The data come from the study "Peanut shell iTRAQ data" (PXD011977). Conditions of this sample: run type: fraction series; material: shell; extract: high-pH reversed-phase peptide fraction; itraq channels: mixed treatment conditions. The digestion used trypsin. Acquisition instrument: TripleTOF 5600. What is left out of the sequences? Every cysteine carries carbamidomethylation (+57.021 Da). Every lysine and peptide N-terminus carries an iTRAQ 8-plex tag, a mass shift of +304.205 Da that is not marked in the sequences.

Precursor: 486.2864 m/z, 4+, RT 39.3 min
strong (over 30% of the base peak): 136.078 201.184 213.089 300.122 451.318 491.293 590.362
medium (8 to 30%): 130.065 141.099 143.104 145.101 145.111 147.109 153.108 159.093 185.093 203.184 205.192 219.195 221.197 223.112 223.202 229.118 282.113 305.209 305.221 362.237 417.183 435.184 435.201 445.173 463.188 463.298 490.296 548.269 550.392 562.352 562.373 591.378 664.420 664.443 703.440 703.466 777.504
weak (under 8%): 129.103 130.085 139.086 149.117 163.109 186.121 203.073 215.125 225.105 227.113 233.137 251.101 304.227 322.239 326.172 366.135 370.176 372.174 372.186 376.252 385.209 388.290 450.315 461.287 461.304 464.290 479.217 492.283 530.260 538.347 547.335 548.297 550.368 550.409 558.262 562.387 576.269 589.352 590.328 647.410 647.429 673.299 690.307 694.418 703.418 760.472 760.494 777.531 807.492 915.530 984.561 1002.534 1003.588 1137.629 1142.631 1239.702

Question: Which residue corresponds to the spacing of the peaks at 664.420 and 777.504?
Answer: For a gap of 113.084, the match is leucine or isoleucine (L/I), with residue mass 113.084.

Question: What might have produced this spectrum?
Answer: WVLPDSYLNVK
Assignment confidence: secure, 99%

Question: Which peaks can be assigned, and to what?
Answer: 136.078 is imm. Y, 159.093 is imm. W, 300.122 is internal-PDS, 326.172 is internal-LPD, 451.318 is y1, 463.298 is a1, 479.217 is internal-DSYL, 491.293 is b1, 550.392 is y2, 562.373 is a2, 576.269 is internal-PDSYL, 590.362 is b2, 647.410 is y3-NH3, 664.420 is y3, 690.307 is internal-PDSYLN, 703.440 is b3, 760.494 is y4-NH3, 777.504 is y4, 915.530 is b5, 984.561 is b6-H2O, 1142.631 is y7, 1239.702 is y8

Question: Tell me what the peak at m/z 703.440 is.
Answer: m/z 703.440 = b3; the first 3 residues (WVL), charge 1+.

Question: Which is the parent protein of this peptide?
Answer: MORF/ORRM1/DAG-like MORF domain-containing protein (Ahy_B04g069117, A0A444ZBR6), residues 172 to 182 (shared; other genes: 2).